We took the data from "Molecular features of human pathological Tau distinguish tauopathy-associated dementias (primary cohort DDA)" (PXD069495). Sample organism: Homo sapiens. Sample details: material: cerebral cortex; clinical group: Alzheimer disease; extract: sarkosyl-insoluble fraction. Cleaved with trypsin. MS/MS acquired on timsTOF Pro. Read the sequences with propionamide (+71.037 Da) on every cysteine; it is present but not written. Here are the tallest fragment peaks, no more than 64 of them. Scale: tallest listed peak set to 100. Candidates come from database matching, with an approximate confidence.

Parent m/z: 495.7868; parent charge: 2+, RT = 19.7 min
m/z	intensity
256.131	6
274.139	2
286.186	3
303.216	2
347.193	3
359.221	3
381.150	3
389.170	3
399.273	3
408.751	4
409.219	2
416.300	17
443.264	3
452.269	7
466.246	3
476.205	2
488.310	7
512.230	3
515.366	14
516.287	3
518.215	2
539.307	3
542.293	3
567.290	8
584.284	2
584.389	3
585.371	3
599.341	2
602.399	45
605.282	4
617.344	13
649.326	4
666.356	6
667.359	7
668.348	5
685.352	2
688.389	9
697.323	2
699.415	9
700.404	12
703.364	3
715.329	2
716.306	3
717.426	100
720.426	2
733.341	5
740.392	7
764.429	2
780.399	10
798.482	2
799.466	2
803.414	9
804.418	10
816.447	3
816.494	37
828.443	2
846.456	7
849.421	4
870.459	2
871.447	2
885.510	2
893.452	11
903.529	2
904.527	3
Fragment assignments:
m/z 256.131: b3-H2O
m/z 274.139: b3
m/z 286.186: y2-NH3
m/z 303.216: y2
m/z 359.221: y6++
m/z 389.170: b4
m/z 399.273: y3-NH3
m/z 408.751: y7++
m/z 416.300: y3
m/z 443.264: y8-H2O++
m/z 452.269: y8++
m/z 476.205: b5
m/z 515.366: y4
m/z 584.389: y5-H2O
m/z 585.371: y5-NH3
m/z 602.399: y5
m/z 699.415: y6-H2O
m/z 700.404: y6-NH3
m/z 717.426: y6
m/z 798.482: y7-H2O
m/z 799.466: y7-NH3
m/z 816.447: b8
m/z 816.494: y7
m/z 885.510: y8-H2O
m/z 903.529: y8
m/z 904.527: y8 isotope
Hits: {"SSVDSVLKR": "confident, 99%"}
PTMs: none | Theoretical neutral mass: 989.5506 Da | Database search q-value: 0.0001 | From protein: Nck-associated protein 1 (NCKAP1, Q9Y2A7) | Order not shown by the fragments: none